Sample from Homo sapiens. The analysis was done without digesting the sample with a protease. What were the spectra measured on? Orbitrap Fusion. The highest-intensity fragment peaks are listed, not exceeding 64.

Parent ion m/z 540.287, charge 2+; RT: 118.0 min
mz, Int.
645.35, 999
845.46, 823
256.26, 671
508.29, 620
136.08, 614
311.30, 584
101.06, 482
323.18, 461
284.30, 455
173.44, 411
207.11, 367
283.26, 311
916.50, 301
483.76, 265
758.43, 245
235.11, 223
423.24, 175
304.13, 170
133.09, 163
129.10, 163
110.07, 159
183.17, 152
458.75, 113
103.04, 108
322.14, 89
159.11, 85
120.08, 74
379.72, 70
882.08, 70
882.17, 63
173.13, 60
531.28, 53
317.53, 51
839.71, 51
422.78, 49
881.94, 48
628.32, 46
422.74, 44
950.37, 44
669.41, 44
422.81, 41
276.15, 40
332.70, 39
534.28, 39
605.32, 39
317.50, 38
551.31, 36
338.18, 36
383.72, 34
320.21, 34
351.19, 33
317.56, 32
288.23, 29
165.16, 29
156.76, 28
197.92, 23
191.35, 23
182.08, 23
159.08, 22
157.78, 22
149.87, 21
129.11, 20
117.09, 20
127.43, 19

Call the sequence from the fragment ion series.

Precursor m/z = 540.287, charge = 2+, neutral mass = 1078.559 Da.

y series from the C-terminal end, starting value H2O + H+ (19.018):
y1 182.08: +163.06 = Y
y ion 508.29: +326.21 = a gap, not read here
y ion 645.35: +137.06 = H
y ion 758.43: +113.08 = L/I
y ion 845.46: +87.03 = S
y ion 916.50: +71.04 = A
The last y ion falls 163.07 short of MH+, which corresponds to Y

Reading the b ions from the N-terminus, with a proton (1.007) as the start:
b2 235.11: +234.10 = a gap consistent with A + Y, or F + S, or H + P
b3 322.14: +87.03 = S

That gives YASLH(326.21 Da)Y; these steps do not settle the rest. Mass does not tell L from I, so L stands for either.

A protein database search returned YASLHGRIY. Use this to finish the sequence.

326.21 = GRI (calculated 326.207)
Calculated mass 1078.556 Da; observed 1078.559 Da.

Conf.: 0.98
Matched peaks: y1 (182.08) | y4 (508.29) | y5 (645.35) | y5 2+ (323.18) | y6 (758.43) | y6 2+ (379.72) | y7 (845.46) | y7 2+ (423.24) | y8 (916.50) | y8 2+ (458.75) | b2 (235.11) | b3 (322.14) | y5-NH3 (628.32) | b3-H2O (304.13) | a2 (207.11) | precursor-H2O 2+ (531.28) | AS internal (159.08) | SLH internal (338.18) | HGR internal (351.19) | Imm-H (110.07) | Imm-Y (136.08)